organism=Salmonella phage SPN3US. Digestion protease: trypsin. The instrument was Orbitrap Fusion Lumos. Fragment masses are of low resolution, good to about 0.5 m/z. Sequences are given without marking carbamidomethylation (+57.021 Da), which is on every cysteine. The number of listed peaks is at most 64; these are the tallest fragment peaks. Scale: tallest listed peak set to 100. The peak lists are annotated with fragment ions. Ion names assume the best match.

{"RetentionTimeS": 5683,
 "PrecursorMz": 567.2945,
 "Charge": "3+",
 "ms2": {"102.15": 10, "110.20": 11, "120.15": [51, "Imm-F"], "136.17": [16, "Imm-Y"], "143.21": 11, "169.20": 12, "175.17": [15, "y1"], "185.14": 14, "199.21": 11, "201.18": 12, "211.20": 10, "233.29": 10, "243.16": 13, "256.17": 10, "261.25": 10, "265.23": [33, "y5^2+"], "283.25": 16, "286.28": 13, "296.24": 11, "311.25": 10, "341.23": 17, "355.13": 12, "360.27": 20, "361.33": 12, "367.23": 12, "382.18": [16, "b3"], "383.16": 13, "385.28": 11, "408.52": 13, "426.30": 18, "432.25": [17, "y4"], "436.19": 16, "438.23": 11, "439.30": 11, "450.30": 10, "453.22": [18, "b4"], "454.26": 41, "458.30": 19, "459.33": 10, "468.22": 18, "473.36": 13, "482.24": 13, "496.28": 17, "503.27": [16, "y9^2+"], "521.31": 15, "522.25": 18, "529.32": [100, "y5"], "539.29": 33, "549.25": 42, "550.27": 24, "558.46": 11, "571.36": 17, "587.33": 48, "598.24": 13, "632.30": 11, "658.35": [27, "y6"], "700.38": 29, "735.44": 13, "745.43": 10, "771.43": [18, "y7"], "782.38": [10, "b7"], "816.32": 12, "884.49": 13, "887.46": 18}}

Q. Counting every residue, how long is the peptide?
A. 15 residues long.

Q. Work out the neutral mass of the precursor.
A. Subtract 1.00728 from the m/z and multiply the result by 3: 1698.862 Da.

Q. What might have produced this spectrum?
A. FYAAIESFLEPAVSR
Confidence: very high